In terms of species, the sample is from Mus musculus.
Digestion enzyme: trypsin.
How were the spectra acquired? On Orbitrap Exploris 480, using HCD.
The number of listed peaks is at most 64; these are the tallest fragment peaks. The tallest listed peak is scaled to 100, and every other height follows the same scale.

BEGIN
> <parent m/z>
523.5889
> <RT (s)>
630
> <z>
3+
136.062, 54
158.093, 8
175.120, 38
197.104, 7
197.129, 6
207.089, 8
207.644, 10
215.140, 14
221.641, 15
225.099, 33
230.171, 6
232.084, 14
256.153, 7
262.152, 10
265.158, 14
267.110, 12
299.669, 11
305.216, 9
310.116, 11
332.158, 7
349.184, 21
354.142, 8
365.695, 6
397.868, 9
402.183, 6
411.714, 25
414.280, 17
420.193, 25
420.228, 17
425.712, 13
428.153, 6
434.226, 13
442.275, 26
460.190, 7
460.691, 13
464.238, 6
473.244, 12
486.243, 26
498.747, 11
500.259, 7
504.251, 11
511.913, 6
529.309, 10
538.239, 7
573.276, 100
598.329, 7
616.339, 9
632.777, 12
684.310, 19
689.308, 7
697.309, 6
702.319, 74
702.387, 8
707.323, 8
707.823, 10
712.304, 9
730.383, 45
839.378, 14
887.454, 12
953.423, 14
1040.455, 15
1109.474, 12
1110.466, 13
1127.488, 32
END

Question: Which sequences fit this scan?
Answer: [TMTpro]-HSSNHESHSSR (secure)

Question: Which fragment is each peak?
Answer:
573.276,y5
702.319,y6
730.383,b4
175.120,y1
225.099,int SH
1127.488,y10
486.243,y4
442.275,b1
420.193,y7 2+
349.184,y3
684.310,y6-H2O
414.280,a1
1040.455,y9
221.641,b1 2+
839.378,y7
953.423,y8
265.158,b2 2+
1110.466,y10-NH3
425.712,b5-NH3 2+
434.226,b5 2+
1109.474,y10-H2O
267.110,int HE
299.669,b3-H2O 2+
498.747,b6 2+
262.152,y2
529.309,b2
305.216,cleaved tag
616.339,b3
702.387,a4
158.093,y1-NH3
207.089,int SH-H2O
354.142,int HES
332.158,y3-NH3
598.329,b3-H2O
256.153,b2-H2O 2+
197.104,int SH-CO
689.308,b10-NH3 2+
365.695,b4 2+